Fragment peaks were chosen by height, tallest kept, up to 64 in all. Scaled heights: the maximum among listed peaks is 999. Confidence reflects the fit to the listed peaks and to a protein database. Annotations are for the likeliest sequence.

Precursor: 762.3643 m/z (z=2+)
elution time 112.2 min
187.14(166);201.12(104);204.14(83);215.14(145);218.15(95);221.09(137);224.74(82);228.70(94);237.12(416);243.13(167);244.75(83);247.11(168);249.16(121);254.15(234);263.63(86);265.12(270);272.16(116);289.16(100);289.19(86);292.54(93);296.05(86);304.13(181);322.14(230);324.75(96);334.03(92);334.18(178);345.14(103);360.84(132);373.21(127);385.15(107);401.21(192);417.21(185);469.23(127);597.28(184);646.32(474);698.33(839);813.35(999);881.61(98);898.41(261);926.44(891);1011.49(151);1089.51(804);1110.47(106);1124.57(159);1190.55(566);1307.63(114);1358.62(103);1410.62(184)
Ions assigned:
m/z 469.23: y3 +MYR
m/z 597.28: y5 +GA
m/z 698.33: y6 +T
m/z 813.35: y7 +D
m/z 926.44: y8 +I
m/z 1089.51: y9 +Y
m/z 1190.55: y10 +T
m/z 1410.62: y12 +GY
m/z 334.18: b3 +LGY
m/z 417.21: b4-H2O
m/z 221.09: GY internal
m/z 237.12: YT-CO internal
m/z 247.11: YT-H2O internal
m/z 265.12: YT internal
m/z 304.13: GYT-H2O internal
m/z 322.14: GYT internal
m/z 345.14: DTGA internal
First choice: LGYTYIDTGAMYR
Posterior probability: 99%
Precursor mass error: +0.9 ppm
Matched intensity: 61%
Bonds covered: 8 of 12
Protein's organism: Chlorobaculum tepidum
Neutral mass: 1522.714 Da

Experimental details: Species sampled: Chlorobaculum tepidum TLS. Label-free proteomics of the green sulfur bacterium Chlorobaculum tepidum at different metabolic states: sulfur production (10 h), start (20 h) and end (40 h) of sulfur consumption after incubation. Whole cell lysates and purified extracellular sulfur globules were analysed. Enzyme: trypsin. Method used for fragmentation: HCD.